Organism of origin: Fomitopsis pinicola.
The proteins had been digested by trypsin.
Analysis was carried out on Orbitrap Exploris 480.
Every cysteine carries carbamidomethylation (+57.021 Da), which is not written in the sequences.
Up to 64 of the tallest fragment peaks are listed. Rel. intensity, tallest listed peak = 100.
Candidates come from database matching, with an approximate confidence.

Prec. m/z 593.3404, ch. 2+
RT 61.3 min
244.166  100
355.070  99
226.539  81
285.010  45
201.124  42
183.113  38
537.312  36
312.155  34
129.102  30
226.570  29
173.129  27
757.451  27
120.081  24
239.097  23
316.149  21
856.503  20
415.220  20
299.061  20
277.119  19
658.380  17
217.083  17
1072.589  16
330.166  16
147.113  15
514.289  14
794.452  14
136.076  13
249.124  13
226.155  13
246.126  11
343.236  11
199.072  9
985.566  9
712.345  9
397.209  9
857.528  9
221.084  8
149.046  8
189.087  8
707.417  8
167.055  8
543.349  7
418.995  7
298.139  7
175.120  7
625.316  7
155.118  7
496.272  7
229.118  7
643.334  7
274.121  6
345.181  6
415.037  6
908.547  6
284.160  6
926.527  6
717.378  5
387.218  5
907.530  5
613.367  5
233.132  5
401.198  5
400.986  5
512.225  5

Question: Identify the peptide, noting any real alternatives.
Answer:
1. LSEVVDSLVPK: confident, 99%

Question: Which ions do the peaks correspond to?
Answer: y2 244.166, b2 201.124, b2-H2O 183.113, b3-H2O 312.155, y1-H2O 129.102, a2 173.129, y7 757.451, internal SEV 316.149, y8 856.503, internal SEVV 415.220, y6 658.380, y10 1072.589, b3 330.166, y1 147.113, y2-H2O 226.155, y3 343.236, y9 985.566, b7-H2O 712.345, y5 543.349, internal SEV-H2O 298.139, b6-H2O 625.316, b6 643.334

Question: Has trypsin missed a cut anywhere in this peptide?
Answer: Count: 0.